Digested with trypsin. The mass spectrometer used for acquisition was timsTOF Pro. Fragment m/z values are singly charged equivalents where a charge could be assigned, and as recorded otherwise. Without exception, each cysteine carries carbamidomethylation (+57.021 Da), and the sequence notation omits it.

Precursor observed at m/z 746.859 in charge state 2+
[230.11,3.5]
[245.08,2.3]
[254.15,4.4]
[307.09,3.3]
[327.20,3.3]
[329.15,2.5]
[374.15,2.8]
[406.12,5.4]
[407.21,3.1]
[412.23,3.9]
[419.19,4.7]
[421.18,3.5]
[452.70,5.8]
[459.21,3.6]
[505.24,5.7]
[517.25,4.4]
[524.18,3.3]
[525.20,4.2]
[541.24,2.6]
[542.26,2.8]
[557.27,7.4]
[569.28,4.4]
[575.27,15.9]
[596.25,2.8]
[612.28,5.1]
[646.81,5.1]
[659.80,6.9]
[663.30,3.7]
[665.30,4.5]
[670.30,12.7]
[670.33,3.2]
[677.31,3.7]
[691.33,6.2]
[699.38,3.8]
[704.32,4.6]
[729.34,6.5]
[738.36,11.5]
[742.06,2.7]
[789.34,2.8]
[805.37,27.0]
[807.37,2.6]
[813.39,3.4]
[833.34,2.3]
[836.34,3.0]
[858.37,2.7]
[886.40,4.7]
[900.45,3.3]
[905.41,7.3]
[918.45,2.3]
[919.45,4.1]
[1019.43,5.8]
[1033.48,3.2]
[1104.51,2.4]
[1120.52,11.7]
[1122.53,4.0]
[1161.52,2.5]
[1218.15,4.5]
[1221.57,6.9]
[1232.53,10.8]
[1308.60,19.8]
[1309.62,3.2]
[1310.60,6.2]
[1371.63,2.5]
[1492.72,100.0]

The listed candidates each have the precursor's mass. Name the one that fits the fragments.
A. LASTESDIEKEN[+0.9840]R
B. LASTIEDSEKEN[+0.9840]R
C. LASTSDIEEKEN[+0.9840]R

It's C: LASTSDIEEKEN[+0.9840]R.

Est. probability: 0.95
What each peak is: 1492.72 = precursor, 805.37 = y6, 1308.60 = y11, 575.27 = b6, 1120.52 = y9, 738.36 = precursor-NH3^2+, 557.27 = b6-H2O, 659.80 = b12^2+, 1221.57 = y10, 419.19 = y3, 517.25 = y8^2+, 254.15 = b3-H2O, 900.45 = y7-H2O, 1033.48 = y8, 670.33 = b7-H2O, 918.45 = y7